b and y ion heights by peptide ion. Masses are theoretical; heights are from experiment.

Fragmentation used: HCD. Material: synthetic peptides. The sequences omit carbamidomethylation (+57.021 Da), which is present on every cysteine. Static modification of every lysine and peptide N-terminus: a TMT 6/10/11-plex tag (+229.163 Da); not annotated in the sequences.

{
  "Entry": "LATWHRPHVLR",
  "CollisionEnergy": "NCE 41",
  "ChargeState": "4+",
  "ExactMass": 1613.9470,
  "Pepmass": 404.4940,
  "mz": [175.119, 262.669, 288.203, 305.519, 311.195, 343.254, 387.271, 389.246, 414.291, 457.775, 515.339, 524.330, 550.815, 614.849, 621.383, 636.857, 701.418, 838.477],
  "rel_int": [93, 7, 22, 3, 4, 100, 18, 10, 82, 30, 32, 11, 8, 2, 72, 3, 5, 1],
  "ion": ["y1", "y4++", "y2", "y7+++", "y5++", "b1", "y3", "y6++", "b2", "y7++", "b3", "y4", "y8++", "b8++", "y5", "y10++", "b4", "b5"]
}

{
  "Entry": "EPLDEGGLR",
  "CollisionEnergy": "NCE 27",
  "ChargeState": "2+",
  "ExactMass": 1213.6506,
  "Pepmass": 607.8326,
  "mz": [175.119, 288.203, 359.213, 402.246, 428.730, 531.289, 569.350, 646.315, 684.377, 813.419, 856.452, 927.462, 1040.546],
  "rel_int": [25, 1, 95, 43, 1, 100, 3, 2, 51, 11, 25, 6, 5],
  "ion": ["y1", "y2", "b1", "y4", "y8++", "y5", "b3", "y6", "b4", "b5", "y8", "b7", "b8"]
}

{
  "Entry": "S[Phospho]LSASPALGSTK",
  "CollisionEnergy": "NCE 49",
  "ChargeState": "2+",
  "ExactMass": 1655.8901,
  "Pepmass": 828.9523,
  "mz": [376.276, 397.169, 477.323, 564.355, 621.377, 734.461, 902.551, 989.583],
  "rel_int": [100, 49, 50, 27, 53, 27, 17, 6],
  "ion": ["y1", "b1", "y2", "y3", "y4", "y5", "y7", "y8"]
}

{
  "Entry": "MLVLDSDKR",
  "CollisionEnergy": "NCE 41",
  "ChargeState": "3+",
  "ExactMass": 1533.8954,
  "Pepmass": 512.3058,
  "mz": [175.119, 266.692, 324.206, 361.211, 367.722, 425.235, 474.295, 481.777, 531.311, 532.377, 573.363, 587.853, 686.447, 734.436, 801.474, 849.463, 962.547, 1003.533, 1061.615, 1174.699],
  "rel_int": [15, 100, 1, 26, 23, 1, 36, 2, 2, 7, 28, 5, 6, 3, 15, 3, 4, 8, 2, 1],
  "ion": ["y1", "y2++", "y3++", "b1", "y4++", "y5++", "b2", "y6++", "y7++", "y2", "b3", "y8++", "b4", "y4", "b5", "y5", "y6", "b7", "y7", "y8"]
}